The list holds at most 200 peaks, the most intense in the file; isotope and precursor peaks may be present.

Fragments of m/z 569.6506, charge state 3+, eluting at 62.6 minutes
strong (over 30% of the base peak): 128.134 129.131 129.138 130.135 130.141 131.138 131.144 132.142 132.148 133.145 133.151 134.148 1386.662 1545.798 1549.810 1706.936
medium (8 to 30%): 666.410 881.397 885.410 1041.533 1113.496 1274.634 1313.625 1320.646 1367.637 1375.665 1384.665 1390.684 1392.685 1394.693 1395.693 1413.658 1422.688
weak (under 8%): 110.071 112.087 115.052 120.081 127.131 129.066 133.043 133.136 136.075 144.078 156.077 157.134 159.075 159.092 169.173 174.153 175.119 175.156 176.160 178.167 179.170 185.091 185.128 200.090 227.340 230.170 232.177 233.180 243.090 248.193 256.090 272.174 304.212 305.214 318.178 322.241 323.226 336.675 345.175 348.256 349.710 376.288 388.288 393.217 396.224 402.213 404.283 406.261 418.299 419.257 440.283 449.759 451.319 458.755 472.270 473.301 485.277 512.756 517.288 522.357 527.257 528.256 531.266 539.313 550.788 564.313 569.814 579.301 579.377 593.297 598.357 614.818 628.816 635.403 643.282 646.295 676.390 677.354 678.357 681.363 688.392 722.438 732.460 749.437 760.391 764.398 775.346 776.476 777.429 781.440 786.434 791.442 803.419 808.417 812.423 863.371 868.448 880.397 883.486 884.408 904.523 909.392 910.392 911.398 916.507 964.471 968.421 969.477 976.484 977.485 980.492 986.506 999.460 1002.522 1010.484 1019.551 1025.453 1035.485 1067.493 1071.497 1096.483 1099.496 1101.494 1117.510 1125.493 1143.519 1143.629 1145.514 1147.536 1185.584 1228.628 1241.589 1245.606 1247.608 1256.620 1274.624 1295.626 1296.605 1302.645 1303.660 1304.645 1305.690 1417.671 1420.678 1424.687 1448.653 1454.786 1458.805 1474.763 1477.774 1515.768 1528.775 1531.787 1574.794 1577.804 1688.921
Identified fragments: 451.319 y1 +K[+304.2071], 522.357 y2 +A, 579.377 y3 +G, 666.410 y4 +S, 803.419 y5 +D[+21.9819], 402.213 y5++, 916.507 y6 +I, 458.755 y6++, 1143.629 y8 +NL, 1303.660 y9 +C[+57.0215], 404.283 b1 +[+304.2071]-V, 564.313 b2 +C[+57.0215], 678.357 b3 +N, 791.442 b4 +L, 904.523 b5 +I, 1041.533 b6 +D[+21.9819], 1185.584 b8 +SG, 1256.620 b9 +A, 376.288 a1, 1228.628 a9, 1706.936 prec, 133.043 Imm-C(cam), 305.214 cleaved tag, 127.131 tag reporter, 128.134 tag reporter, 129.131 tag reporter, 129.138 tag reporter, 130.135 tag reporter, 130.141 tag reporter, 131.138 tag reporter, 131.144 tag reporter, 132.142 tag reporter, 132.148 tag reporter, 133.136 tag reporter, 133.145 tag reporter, 133.151 tag reporter, 134.148 tag reporter
Call: [+304.2071]-VC[+57.0215]NLIDSGAK[+304.2071], carrying a sodium ion in place of a proton (+21.982 Da) at an undetermined site
Estimated confidence: 0.40
Alternatives: none of these (confidence 0.60)
Measured neutral mass: 1705.930 Da

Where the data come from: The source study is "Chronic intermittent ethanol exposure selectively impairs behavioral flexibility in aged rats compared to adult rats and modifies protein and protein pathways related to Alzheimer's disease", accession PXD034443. Organism of origin: Rattus norvegicus. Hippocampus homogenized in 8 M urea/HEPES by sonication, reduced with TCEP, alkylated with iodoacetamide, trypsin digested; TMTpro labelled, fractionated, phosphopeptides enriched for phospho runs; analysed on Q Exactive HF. Peptides were generated by digestion with trypsin. Acquisition was done on Q Exactive HF.